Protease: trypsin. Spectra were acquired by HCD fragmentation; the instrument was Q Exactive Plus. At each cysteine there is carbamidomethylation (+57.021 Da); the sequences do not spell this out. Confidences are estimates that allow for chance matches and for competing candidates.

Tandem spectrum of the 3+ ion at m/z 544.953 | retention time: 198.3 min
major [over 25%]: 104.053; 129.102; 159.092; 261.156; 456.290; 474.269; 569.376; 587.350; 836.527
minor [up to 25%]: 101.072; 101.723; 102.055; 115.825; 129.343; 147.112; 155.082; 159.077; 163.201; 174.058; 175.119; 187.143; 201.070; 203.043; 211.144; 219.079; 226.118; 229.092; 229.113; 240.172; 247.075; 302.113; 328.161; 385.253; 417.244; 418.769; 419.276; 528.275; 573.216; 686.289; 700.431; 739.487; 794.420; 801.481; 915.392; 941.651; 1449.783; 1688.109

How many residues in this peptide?
Residue count: 15.

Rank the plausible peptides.
1) MDWGTLQTILGGVNK | almost certain

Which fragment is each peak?
101.07: Imm-Q
104.05: Imm-M
129.10: y1-H2O
147.11: y1
159.08: int GT
159.09: Imm-W
219.08: a2
247.08: b2
261.16: y2
302.11: int DW
328.16: int GGVN
417.24: y4
474.27: y5
573.22: b5-H2O
587.35: y6
686.29: b6-H2O
700.43: y7
801.48: y8
915.39: b8-H2O

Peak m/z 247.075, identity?
Identity of m/z 247.075: b2 - the first 2 residues (MD), charge 1+.

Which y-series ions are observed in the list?
y1, y2, y4, y5, y6, y7 and y8.